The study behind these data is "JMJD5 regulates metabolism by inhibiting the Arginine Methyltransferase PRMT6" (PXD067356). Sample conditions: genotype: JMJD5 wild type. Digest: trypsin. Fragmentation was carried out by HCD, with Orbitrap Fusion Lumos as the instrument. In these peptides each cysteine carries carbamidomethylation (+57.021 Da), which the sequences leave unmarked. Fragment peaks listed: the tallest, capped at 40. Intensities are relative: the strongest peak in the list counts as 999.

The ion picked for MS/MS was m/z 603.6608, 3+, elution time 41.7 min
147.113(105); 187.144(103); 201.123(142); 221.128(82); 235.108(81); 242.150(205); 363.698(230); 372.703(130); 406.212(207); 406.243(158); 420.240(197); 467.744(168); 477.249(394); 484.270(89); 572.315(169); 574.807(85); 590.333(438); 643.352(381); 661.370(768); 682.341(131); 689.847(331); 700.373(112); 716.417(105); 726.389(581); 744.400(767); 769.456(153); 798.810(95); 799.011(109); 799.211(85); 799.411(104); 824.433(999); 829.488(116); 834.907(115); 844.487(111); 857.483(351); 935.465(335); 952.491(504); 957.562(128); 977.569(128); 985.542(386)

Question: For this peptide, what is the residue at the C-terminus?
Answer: Lysine, K.

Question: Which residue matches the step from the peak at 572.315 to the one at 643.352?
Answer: Observed 71.037, residue mass 71.037, matched to alanine (A).

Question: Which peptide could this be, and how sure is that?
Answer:
1. GRSGTLATLQYALACVK (confident, 98%)

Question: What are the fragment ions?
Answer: 147.113 [y1] | 235.108 [internal-YA] | 242.150 [internal-LQ] | 363.698 [b8-H2O++] | 372.703 [b8++] | 406.212 [y3] | 420.240 [b9-H2O++] | 477.249 [y4] | 484.270 [b10-H2O++] | 572.315 [b6] | 574.807 [b11++] | 590.333 [y5] | 643.352 [b7] | 661.370 [y6] | 744.400 [b8] | 824.433 [y7] | 829.488 [a9] | 857.483 [b9] | 935.465 [y8-NH3] | 952.491 [y8] | 985.542 [b10]